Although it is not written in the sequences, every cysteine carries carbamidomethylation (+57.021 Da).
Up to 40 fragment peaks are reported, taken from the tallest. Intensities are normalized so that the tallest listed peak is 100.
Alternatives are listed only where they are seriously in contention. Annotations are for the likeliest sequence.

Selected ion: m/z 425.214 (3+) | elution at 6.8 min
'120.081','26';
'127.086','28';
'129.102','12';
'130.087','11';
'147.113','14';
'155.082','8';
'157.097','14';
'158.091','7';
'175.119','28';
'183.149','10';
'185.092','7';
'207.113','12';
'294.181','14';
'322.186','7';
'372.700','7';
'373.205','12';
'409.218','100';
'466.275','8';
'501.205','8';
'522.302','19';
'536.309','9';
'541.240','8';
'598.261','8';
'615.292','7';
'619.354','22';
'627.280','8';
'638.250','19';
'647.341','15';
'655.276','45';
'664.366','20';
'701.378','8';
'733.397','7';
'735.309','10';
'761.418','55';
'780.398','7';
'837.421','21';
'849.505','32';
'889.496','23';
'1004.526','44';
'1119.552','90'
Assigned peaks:
y1 +R: 175.119
y2 +F: 322.186
y3 +S: 409.218
y4 +I: 522.302
y5 +P: 619.354
y6 +N: 733.397
y7 +R: 889.496
y8 +D: 1004.526
y9 +D: 1119.552
b2 +GP: 155.082
b5 +DDR: 541.240
b6 +N: 655.276
y1-NH3: 158.091
b6-NH3: 638.250
b7-NH3: 735.309
a2: 127.086
a6: 627.280
int(DDRN): 501.205
imm F: 120.081
Leading candidate: GPDDRNPISFR, near certain, 99%
Molecular formula: C54H84N18O18 | Theoretical neutral mass: 1272.6211 Da | Intensity explained: 63% | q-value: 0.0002 | Observed mass: 1272.620 Da

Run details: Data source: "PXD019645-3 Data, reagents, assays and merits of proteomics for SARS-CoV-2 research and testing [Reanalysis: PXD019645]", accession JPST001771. The enzyme used for digestion was trypsin. Data were collected on Orbitrap Fusion Lumos.